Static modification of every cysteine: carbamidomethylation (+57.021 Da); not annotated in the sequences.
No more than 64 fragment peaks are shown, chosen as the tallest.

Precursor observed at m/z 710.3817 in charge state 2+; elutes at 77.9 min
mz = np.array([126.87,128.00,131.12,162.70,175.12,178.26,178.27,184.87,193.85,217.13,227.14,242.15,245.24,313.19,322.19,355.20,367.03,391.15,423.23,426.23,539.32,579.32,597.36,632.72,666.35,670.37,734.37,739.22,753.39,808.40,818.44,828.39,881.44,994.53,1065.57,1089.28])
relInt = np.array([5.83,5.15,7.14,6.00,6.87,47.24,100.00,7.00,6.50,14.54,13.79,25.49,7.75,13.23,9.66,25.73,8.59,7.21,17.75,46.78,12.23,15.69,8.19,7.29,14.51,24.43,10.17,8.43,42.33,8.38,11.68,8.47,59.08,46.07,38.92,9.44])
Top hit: (ac)-ALQALQSSGVTFR
Certainty: 99%
Mods: acetylation on the N-terminus
Formula: C62H102N18O20
Monoisotopic mass: 1418.7518 Da
Explained intensity: 55%
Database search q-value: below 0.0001
Protein: Phosphatidate cytidylyltransferase, mitochondrial (TAMM41, A0A2I3MUC2)
Residues: 2-14
Peaks accounted for: 881.44 = y8; 426.23 = b4; 994.53 = y9; 753.39 = y7; 1065.57 = y10; 355.20 = b3; 242.15 = LQ internal; 423.23 = y3; 579.32 = y5; 666.35 = y6; 227.14 = b2; 313.19 = LQA internal; 539.32 = b5; 322.19 = y2; 175.12 = y1

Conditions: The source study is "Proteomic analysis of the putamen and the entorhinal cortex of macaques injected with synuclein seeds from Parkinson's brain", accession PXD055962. Conditions of this sample: organism: Papio (baboon). Enzyme: trypsin. Acquisition: HCD on Orbitrap Fusion Lumos.